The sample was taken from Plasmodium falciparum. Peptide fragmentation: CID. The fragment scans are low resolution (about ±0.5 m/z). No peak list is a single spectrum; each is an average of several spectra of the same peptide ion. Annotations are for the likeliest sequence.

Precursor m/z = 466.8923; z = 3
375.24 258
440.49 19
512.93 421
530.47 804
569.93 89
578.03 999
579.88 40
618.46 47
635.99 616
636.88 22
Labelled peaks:
375.24 → y3 +NNK
635.99 → y11++
512.93 → b9++
569.93 → b10++ +N
530.47 → y10-H3PO4++
578.03 → b11-H3PO4++
Best candidate: KISS(+79.97)LGDKDNNK (confidence 55%) / KIS(+79.97)SLGDKDNNK (confidence 40%)